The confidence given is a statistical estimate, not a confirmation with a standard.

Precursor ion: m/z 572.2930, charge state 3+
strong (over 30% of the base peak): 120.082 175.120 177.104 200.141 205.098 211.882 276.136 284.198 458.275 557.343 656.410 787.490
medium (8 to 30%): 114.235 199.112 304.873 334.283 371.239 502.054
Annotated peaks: 175.120 y1, 371.239 y3, 458.275 y4, 557.343 y5, 656.410 y6, 205.098 b2, 276.136 b3, 177.104 a2, 120.082 imm F
Likeliest peptide: GFAIEPEEGEVVSPVR [0.90]
Modifications: none; Monoisotopic mass: 1713.8574 Da; Precursor mass error: -0.1 ppm; Matched intensity: 54%; Bonds covered: 7 of 15; From protein: PTS system beta-glucoside-specific EIIBCA component (bglP, P40739); Organism: Bacillus subtilis; Precursor neutral mass: 1713.857 Da; Order not shown by the fragments: G1-F2, I4-E10, P14-V15

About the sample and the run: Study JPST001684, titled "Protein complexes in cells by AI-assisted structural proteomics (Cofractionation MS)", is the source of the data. The sample was sourced from Bacillus subtilis subsp. subtilis str. 168. The sample: strain: 168. Digestion: trypsin. Spectrometer: Q Exactive.